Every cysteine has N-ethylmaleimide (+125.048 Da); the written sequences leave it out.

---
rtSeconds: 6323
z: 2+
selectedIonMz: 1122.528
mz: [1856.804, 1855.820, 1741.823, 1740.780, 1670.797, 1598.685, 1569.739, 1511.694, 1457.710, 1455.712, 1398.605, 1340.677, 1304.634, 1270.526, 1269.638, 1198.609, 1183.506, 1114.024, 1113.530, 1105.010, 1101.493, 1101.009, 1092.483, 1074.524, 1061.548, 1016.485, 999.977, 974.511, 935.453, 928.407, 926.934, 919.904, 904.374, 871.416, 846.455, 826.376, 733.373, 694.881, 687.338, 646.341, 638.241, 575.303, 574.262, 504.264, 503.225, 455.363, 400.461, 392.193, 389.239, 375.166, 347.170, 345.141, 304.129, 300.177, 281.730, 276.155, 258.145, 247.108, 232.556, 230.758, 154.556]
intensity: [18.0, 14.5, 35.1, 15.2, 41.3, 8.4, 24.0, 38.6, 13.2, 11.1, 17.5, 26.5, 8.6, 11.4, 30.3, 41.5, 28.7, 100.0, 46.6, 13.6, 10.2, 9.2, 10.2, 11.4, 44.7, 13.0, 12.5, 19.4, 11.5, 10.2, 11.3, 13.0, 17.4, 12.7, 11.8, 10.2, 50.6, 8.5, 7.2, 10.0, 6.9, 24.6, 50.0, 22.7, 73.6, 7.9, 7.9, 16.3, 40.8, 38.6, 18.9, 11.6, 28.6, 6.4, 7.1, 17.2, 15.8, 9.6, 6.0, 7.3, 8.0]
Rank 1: [+26.0157]-YGGAQATNDAAHSQISAADLEK (high)
PTMs: an acetaldehyde adduct on the N-terminus
Backbone bonds with an ion: 19 of 21
Source protein: Methionine--tRNA ligase, cytoplasmic (MetRS, A1ZBE9)
Location: 809-830
Assigned peaks: 247.108: b2 | 258.145: y2-H2O | 276.155: y2 | 304.129: b3 | 345.141: internal-SAAD | 347.170: a4 | 375.166: b4 | 389.239: y3 | 503.225: b5 | 504.264: y4 | 574.262: b6 | 575.303: y5 | 646.341: y6 | 733.373: y7 | 826.376: b17-H2O(2+) | 846.455: y8 | 871.416: y17(2+) | 904.374: b9 | 919.904: b19-NH3(2+) | 926.934: y18-NH3(2+) | 928.407: b19(2+) | 935.453: y18(2+) | 974.511: y9 | 1061.548: y10 | 1113.530: p-H2O(2+) | 1114.024: p-NH3(2+) | 1183.506: b12 | 1198.609: y11 | 1269.638: y12 | 1270.526: b13 | 1340.677: y13 | 1398.605: b14 | 1455.712: y14 | 1511.694: b15 | 1569.739: y15 | 1670.797: y16 | 1740.780: b18 | 1741.823: y17 | 1855.820: b19

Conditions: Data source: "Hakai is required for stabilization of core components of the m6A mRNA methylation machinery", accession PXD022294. Species sampled: Drosophila melanogaster. Sample conditions: strain: S2R+; material: cells; genotype: control knockdown (lacZ dsRNA). The protease used was trypsin. For these measurements the instrument was Q Exactive Plus and fragmentation was done by HCD.